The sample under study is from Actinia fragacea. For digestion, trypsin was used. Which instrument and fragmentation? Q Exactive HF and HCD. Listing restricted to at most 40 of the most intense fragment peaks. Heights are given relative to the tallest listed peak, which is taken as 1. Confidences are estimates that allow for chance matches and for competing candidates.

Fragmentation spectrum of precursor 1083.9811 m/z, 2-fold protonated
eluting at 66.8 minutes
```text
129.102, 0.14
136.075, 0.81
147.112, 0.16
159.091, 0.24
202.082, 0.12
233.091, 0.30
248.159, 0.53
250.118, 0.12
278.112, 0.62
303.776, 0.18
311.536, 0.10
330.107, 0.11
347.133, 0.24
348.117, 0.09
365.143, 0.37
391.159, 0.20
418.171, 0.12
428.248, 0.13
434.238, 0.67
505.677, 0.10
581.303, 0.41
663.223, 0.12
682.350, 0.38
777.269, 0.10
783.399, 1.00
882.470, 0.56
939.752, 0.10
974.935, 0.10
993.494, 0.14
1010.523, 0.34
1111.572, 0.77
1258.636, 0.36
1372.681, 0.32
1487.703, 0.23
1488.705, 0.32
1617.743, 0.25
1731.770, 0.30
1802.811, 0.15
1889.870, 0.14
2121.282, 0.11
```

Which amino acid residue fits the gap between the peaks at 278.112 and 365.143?
The difference is 87.031, which corresponds to serine (S), residue mass 87.032.

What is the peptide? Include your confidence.
YNSADEDNFTQVTTFWTK [very high]

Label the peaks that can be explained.
y1-18 129.102, immonium Y 136.075, y1 147.112, immonium W 159.091, internal-NS 202.082, y2 248.159, a2 250.118, b2 278.112, b3-18 347.133, b3-17 348.117, b3 365.143, b4-18 418.171, y3 434.238, y4 581.303, b6-17 663.223, y5 682.350, b7-18 777.269, y6 783.399, y7 882.470, y8-17 993.494, y8 1010.523, y9 1111.572, y10 1258.636, y11 1372.681, y12 1487.703, y12 iso1 1488.705, y14 1731.770, y15 1802.811

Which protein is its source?
Catalase (LOC116300772, A0A6P8IFP3, Actinia tenebrosa), residues 428 to 445.

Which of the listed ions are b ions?
b2 and b3.

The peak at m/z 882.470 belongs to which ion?
m/z 882.470 is due to y7, that is, the last 7 residues (VTTFWTK), charge 1+.